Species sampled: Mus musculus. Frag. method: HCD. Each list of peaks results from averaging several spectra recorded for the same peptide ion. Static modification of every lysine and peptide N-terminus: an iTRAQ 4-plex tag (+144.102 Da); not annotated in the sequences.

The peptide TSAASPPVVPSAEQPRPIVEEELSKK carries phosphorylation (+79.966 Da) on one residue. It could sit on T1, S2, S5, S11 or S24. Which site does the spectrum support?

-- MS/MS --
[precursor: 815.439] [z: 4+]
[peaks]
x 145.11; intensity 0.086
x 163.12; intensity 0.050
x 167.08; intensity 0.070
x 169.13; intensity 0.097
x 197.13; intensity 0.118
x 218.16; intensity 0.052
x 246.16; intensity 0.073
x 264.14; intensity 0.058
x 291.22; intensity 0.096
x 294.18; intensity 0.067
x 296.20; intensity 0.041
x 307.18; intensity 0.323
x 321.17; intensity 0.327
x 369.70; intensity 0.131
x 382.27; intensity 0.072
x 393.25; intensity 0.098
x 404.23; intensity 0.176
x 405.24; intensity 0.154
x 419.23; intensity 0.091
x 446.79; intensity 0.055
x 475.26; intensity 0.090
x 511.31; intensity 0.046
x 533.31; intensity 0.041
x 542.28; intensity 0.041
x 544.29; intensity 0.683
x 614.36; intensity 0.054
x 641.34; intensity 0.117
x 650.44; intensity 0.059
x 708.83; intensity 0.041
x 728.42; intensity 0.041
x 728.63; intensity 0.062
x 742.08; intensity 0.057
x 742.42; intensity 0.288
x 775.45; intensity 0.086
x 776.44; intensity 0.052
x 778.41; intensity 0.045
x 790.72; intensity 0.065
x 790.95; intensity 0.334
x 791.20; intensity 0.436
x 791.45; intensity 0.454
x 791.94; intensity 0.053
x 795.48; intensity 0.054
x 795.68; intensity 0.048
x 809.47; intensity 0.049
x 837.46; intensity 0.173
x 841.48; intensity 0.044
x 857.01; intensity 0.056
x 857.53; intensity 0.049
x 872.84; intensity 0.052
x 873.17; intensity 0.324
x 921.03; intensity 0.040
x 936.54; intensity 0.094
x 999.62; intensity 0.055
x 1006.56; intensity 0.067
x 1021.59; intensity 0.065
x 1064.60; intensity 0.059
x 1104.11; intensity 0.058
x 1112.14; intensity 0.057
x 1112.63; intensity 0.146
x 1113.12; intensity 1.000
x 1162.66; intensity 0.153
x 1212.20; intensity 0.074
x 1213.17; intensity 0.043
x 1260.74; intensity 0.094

The signal assigned to b3 at 404.23 and b4 at 475.26 is compatible with S5 and not with S2. The observation of b1 at 246.16, b3 at 404.23 and b4 at 475.26 is consistent with S5 and inconsistent with T1. The ion evidence from y17^3 at 742.42, y21^3 at 873.17 and y17^2 at 1113.12 matches a modified S5 and not a modification on S11. Assigned site S5: TSAAS(ph)PPVVPSAEQPRPIVEEELSKK.

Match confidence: firm, 99%
Peak identities: y1 at 291.22; y3 at 650.44; y4^2 at 382.27; y5^2 at 446.79; y6^2 at 511.31; y12^2 at 857.01; y13^2 at 921.03; y13^3 at 614.36; y16^2 at 1064.60; y17^2 at 1113.12; y17^3 at 742.42; y18^2 at 1162.66; y18^3 at 775.45; y19^2 at 1212.20; y21^3 at 873.17; b1 at 246.16; b3 at 404.23; b4 at 475.26; y17-H2O^2 at 1104.11; b5-H3PO4 at 544.29; b6-H3PO4 at 641.34; b8-H3PO4 at 837.46; b9-H3PO4 at 936.54; a1 at 218.16; precursor-H3PO4^4 at 790.95; internal PV-CO at 169.13; internal PV at 197.13; internal PPV at 294.18; internal PVV at 296.20; internal PPVV at 393.25; whole tag at 145.11; precursor-H3PO4^4 isotope at 791.20; precursor-H3PO4^4 2nd isotope at 791.45